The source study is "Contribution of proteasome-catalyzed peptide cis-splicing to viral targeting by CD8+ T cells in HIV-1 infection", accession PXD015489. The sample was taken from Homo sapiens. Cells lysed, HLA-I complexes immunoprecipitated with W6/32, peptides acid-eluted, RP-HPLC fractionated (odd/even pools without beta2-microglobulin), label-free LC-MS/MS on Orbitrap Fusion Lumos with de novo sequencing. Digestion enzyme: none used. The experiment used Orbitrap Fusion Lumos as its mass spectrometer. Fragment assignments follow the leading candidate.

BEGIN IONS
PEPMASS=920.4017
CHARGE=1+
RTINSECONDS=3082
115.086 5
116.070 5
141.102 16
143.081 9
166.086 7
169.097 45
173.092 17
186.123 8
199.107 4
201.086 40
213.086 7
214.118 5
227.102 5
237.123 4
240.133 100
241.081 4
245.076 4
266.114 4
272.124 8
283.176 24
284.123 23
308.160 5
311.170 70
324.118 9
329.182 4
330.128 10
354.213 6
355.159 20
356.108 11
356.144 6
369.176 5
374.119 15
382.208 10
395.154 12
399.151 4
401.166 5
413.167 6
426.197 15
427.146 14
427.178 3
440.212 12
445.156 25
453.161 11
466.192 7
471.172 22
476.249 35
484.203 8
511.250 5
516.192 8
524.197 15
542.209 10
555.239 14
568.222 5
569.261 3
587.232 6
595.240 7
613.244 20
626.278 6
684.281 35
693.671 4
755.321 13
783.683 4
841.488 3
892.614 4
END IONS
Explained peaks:
166.086 y1
237.123 y2
308.160 y3
476.249 y5
201.086 b2
330.128 b3
445.156 b4
542.209 b5
613.244 b6
684.281 b7
755.321 b8
427.146 b4-H2O
524.197 b5-H2O
595.240 b6-H2O
173.092 a2
214.118 internal AAA
240.133 internal PAA
284.123 internal DPA
311.170 internal PAAA
355.159 internal DPAA
356.108 internal EED-H2O
374.119 internal EED
413.167 internal EDPA
471.172 internal EEDP
Suggested sequence: AEEDPAAAF 99%
Calculated monoisotopic mass: 919.3923 Da
Share of listed intensity explained: 62%
Cleavages seen: 7 of 8
Protein: Clathrin light chain B (CLTB, P09497)
Position in protein: 19-27
Neutral mass: 919.394 Da
Residues the ladder does not order: A1-E2